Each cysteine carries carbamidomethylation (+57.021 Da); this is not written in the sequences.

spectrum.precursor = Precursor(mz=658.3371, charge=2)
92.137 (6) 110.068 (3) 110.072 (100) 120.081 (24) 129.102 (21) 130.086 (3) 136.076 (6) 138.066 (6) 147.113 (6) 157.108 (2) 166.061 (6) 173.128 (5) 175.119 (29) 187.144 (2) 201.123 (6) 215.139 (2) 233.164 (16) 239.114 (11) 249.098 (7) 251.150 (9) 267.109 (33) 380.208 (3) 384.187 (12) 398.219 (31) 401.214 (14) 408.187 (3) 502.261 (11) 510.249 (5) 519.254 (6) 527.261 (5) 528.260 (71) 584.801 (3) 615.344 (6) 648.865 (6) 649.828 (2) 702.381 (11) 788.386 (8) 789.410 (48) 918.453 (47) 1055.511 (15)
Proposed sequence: FLHESSLTPER (very high, 99%)
Molecular formula: C58H90N16O19
Error: +2.2 ppm
Explained intensity: 87%
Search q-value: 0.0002
Protein match: L-glyceraldehyde 3-phosphate reductase (gpr_2, C7G8F9)
Precursor neutral mass: 1314.660 Da
Order taken from the database: P9-E10
Fragment ions:
92.137 (6)[?] 110.068 (3)[?] 110.072 (100)[immonium H] 120.081 (24)[immonium F] 129.102 (21)[?] 130.086 (3)[?] 136.076 (6)[?] 138.066 (6)[?] 147.113 (6)[?] 157.108 (2)[y1-H2O] 166.061 (6)[?] 173.128 (5)[internal SL-CO] 175.119 (29)[y1] 187.144 (2)[internal LT-CO] 201.123 (6)[internal SL] 215.139 (2)[internal LT] 233.164 (16)[a2] 239.114 (11)[internal HE-CO] 249.098 (7)[internal HE-H2O] 251.150 (9)[internal LH] 267.109 (33)[internal HE] 380.208 (3)[b3-H2O] 384.187 (12)[y3-NH3] 398.219 (31)[b3] 401.214 (14)[y3] 408.187 (3)[?] 502.261 (11)[y4] 510.249 (5)[?] 519.254 (6)[y9-H2O(2+)] 527.261 (5)[b4] 528.260 (71)[y9(2+)] 584.801 (3)[y10(2+)] 615.344 (6)[y5] 648.865 (6)[?] 649.828 (2)[p-NH3(2+)] 702.381 (11)[y6] 788.386 (8)[?] 789.410 (48)[y7] 918.453 (47)[y8] 1055.511 (15)[y9]

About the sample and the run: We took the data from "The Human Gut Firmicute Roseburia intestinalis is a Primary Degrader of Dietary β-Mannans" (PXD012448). The sample comes from Roseburia intestinalis L1-82. The sample: strain: L1-82; genome: PRJNA30005; medium: YCFA with 0.5% acetylated galactoglucomannan; time: mid-exponential phase. The digest was prepared with trypsin. Mass spectrometer Q Exactive, fragmentation HCD.